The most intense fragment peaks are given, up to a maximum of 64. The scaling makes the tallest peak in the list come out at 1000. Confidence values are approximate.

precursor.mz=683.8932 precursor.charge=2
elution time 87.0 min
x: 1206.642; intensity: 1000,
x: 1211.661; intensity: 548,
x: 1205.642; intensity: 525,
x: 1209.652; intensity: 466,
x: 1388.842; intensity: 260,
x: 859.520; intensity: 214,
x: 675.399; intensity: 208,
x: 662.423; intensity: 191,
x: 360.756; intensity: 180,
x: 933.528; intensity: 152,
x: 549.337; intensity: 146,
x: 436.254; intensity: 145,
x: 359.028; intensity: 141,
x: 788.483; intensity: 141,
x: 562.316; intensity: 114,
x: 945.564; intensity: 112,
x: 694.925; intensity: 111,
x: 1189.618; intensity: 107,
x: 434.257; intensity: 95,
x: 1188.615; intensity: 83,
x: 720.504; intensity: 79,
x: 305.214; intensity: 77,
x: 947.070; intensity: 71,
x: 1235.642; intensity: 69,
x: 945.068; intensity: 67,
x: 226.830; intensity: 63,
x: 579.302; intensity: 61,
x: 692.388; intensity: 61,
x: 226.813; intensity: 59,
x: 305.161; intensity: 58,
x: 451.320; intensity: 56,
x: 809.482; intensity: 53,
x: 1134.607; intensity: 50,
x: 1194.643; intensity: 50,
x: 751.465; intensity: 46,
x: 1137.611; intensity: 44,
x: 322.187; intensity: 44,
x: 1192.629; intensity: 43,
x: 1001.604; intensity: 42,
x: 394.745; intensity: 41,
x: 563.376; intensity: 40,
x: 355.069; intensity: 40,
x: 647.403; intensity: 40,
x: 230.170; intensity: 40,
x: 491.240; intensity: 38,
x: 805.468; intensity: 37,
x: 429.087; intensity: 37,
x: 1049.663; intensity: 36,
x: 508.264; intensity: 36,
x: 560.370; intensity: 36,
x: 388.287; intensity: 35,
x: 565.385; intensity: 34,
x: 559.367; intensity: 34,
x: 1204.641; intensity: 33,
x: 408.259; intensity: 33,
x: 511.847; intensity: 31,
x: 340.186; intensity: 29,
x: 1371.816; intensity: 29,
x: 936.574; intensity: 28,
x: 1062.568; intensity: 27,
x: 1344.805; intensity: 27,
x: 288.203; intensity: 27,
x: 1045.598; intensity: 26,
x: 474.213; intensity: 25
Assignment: [TMTpro]-EQILAWFR - very high
Monoisotopic mass: 1365.7730 Da | Precursor error: -0.8 ppm | Explained intensity: 20% | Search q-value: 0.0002 | From protein: PLD phosphodiesterase domain-containing protein (Bd3603, Q6MHE6) | Position in protein: 450-457 | Species: Bdellovibrio bacteriovorus
Fragment matches: y2 (322.187), y3 (508.264), y4 (579.302), y5 (692.388), y6 (805.468), y7 (933.528), b1 (434.257), b2 (562.316), b3 (675.399), b4 (788.483), b5 (859.520), b6 (1045.598), y2-NH3 (305.161), y3-NH3 (491.240), a3 (647.403), whole tag (305.214)
Probable co-eluting peptide: [TMTpro]-MILPLEITDLRK[TMTpro], 3+, precursor 684.09. Ions: y1 (451.320), b2 (549.337), b3 (662.423), y3 (720.504), y5 (936.574), b6 (1001.604), y6 (1049.663), y9 (1388.842)

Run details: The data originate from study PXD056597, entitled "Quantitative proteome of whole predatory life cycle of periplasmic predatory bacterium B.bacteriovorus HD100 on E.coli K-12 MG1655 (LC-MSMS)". This sample is of Bdellovibrio bacteriovorus HD100 origin. The study measures the proteome of the predatory bacterium Bdellovibrio bacteriovorus HD100 across its whole predatory life cycle on Escherichia coli K-12 MG1655 prey, sampling from 15 min to 7 h after mixing, plus attack-phase predator and prey-only controls. Each biological replicate (five in total) was TMTpro 18-plex labelled with a pooled reference, then fractionated at high pH before LC-MS/MS. Conditions of this sample: strain: HD100 and K-12 MG1655; material: cell pellet; genotype: wild type; medium: Ca/HEPES buffer. The peptides result from digestion with trypsin. The instrument in this experiment was Orbitrap Fusion Lumos.